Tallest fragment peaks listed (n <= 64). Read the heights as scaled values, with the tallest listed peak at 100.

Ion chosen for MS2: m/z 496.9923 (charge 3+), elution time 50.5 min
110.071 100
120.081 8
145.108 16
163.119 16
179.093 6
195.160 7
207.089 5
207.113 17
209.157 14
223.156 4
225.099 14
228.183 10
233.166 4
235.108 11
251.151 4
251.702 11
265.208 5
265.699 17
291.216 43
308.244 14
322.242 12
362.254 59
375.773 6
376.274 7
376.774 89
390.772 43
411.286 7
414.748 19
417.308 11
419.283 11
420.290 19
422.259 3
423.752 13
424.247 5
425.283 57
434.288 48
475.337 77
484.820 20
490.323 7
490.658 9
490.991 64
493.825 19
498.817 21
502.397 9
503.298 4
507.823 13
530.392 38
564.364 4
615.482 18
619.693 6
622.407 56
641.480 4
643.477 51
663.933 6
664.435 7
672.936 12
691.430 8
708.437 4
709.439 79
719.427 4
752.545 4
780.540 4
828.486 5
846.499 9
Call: (+144.10)-K(+144.10)LLHSFLAK(+144.10)
Probability correct: 99%
Formula: C63[13C]9H121N16[15N]3O14; Calculated mass: 1487.9553 Da; Intensity explained: 75%; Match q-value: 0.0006; Residues whose order the peaks leave open: none
Peak annotations:
110.071 100 imm. H
120.081 8 imm. F
145.108 16 tag ion
163.119 16 unknown
179.093 6 unknown
195.160 7 unknown
207.089 5 internal-HS-H2O
207.113 17 internal-SF-CO
209.157 14 b1++
223.156 4 internal-LH-CO
225.099 14 internal-HS
228.183 10 unknown
233.166 4 unknown
235.108 11 internal-SF
251.151 4 internal-LH
251.702 11 unknown
265.208 5 unknown
265.699 17 b2++
291.216 43 y1
308.244 14 unknown
322.242 12 b3++
362.254 59 y2
375.773 6 unknown
376.274 7 unknown
376.774 89 unknown
390.772 43 b4++
411.286 7 unknown
414.748 19 y6-H2O++
417.308 11 b1
419.283 11 unknown
420.290 19 unknown
422.259 3 unknown
423.752 13 y6++
424.247 5 unknown
425.283 57 b5-H2O++
434.288 48 b5++
475.337 77 y3
484.820 20 unknown
490.323 7 unknown
490.658 9 unknown
490.991 64 prec-H2O+++
493.825 19 unknown
498.817 21 b6-H2O++
502.397 9 a2
503.298 4 unknown
507.823 13 b6++
530.392 38 b2
564.364 4 b7++
615.482 18 a3
619.693 6 unknown
622.407 56 y4
641.480 4 unknown
643.477 51 b3
663.933 6 unknown
664.435 7 unknown
672.936 12 unknown
691.430 8 y5-H2O
708.437 4 unknown
709.439 79 y5
719.427 4 unknown
752.545 4 a4
780.540 4 b4
828.486 5 y6-H2O
846.499 9 y6

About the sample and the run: Sample species: Homo sapiens. Sample details: strain: HCT116; material: cells; health: colorectal cancer; itraq mix: metastatic clone (116, 117) vs non-metastatic parent clone (114, 115). The protease here was trypsin. For these measurements the instrument was LTQ Orbitrap Velos.